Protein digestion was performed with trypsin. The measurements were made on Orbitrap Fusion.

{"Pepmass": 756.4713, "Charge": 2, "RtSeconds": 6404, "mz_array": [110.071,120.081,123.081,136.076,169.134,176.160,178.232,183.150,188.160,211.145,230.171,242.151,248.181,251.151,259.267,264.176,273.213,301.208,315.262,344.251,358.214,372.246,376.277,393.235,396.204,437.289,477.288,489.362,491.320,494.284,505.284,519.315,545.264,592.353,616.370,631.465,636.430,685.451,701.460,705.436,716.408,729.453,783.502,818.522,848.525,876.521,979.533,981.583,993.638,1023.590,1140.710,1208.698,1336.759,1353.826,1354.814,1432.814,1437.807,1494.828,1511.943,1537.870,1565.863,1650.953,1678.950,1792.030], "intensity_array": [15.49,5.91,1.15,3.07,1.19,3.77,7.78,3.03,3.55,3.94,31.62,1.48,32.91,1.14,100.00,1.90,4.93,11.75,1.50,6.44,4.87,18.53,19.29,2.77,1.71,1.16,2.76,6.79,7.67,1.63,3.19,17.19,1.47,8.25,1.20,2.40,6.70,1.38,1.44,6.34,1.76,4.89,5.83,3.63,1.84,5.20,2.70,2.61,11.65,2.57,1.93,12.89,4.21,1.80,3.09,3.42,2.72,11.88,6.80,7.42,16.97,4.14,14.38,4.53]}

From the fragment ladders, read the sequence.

A precursor at m/z 756.4713 with charge 2+ means a neutral mass of 1510.928 Da.

y-ion ladder, read starting at the C-terminus, from H2O plus a proton (19.018):
y1 376.277: +357.259 = K(+229.16)
y2 489.362: +113.085 = L/I
y3 636.430: +147.068 = F
y4 783.502: +147.072 = F
y6 993.638: +210.136 = perhaps L/I + P (order unknown)
y7 1140.710: +147.072 = F
From the final y ion to the whole peptide (MH+): 371.23 = a mass that would fit A + A, after taking off the terminal +229.16

The b series goes from the N-terminus, and its starting value is a proton (1.007):
b1 301.208: +300.201 = A with the terminal +229.16
b2 372.246: +71.038 = A
b3 519.315: +147.069 = F
b4 616.370: +97.055 = P
b5 729.453: +113.083 = L/I
b6 876.521: +147.068 = F
b7 1023.590: +147.069 = F
Spacing between the final b ion and MH+ minus water: 470.33 = perhaps K(+229.16) + L/I (order unknown)

The matching sequence is (+229.16)-AAFPLFFIK(+229.16), which has a calculated mass of 1510.932 Da. These steps cannot tell L from I.

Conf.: very strong
Peak labels: y1+ (376.277); y2+ (489.362); y3+ (636.430); y4+ (783.502); y6+ (993.638); y7+ (1140.710); b1+ (301.208); b2+ (372.246); b3+ (519.315); b4+ (616.370); b5+ (729.453); b6+ (876.521); b7+ (1023.590); a1+ (273.213); a2+ (344.251); a3+ (491.320); a5+ (701.460); a6+ (848.525); precursor+ (1511.943); internal FPL (358.214); internal FPLF (505.284); imm(F) (120.081); cleaved tag (230.171)